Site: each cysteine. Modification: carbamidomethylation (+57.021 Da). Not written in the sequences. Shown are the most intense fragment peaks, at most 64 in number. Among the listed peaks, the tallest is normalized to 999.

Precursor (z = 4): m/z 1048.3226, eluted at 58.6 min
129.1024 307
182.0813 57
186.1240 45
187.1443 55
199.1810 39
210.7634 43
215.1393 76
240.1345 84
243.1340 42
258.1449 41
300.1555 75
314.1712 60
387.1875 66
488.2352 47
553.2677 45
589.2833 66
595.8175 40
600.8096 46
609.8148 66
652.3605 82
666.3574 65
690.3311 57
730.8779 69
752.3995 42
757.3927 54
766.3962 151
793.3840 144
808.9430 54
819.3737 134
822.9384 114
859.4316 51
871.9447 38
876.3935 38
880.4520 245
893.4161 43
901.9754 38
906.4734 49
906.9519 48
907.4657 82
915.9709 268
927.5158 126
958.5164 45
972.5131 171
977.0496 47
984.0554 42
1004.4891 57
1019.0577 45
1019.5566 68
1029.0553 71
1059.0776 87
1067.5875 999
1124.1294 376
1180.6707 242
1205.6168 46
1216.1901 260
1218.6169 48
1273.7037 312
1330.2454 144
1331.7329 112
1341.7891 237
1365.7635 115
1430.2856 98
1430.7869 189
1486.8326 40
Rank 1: KEETTTEGKTLIEALDAIIPPERPTDKPLRLPLQDVY
ID confidence: 99%
Mods: none; Formula: C187H309N47O61; Mass error: +2.2 ppm; Matched intensity: 80%; Neutral mass: 4189.261 Da; Order taken from the database: K1-E2, P21-D26, K27-V36
Annotated peaks: 182.0813 = y1, 186.1240 = GK internal, 187.1443 = TL-CO internal, 215.1393 = TL internal, 240.1345 = b2-H2O, 243.1340 = IE internal, 258.1449 = b2, 300.1555 = ALD internal, 314.1712 = IEA internal, 387.1875 = b3, 488.2352 = b4, 553.2677 = b10^2+, 589.2833 = b5, 600.8096 = b11-H2O^2+, 609.8148 = b11^2+, 666.3574 = b12^2+, 690.3311 = b6, 730.8779 = b13^2+, 757.3927 = b14-H2O^2+, 766.3962 = b14^2+, 819.3737 = b7, 822.9384 = b15^2+, 871.9447 = b16-NH3^2+, 876.3935 = b8, 880.4520 = b16^2+, 907.4657 = b17-NH3^2+, 915.9709 = b17^2+, 972.5131 = b18^2+, 1004.4891 = b9, 1019.0577 = y17^2+, 1019.5566 = y17^2+ isotope, 1029.0553 = b19^2+, 1059.0776 = y18-NH3^2+, 1067.5875 = y18^2+, 1124.1294 = y19^2+, 1180.6707 = y20^2+, 1216.1901 = y21^2+, 1218.6169 = b11, 1273.7037 = y22^2+, 1330.2454 = y23^2+, 1341.7891 = y11, 1365.7635 = y24^2+, 1430.2856 = y25^2+, 1430.7869 = y25^2+ isotope, 1486.8326 = y26^2+

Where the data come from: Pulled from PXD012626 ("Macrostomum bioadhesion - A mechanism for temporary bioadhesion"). The sample under study is from Macrostomum lignano. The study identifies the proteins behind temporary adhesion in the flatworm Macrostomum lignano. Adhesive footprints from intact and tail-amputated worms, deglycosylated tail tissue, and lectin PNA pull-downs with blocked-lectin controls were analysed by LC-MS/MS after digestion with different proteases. The digesting enzyme was Lys-N. Instrument = Q Exactive; fragmentation = HCD.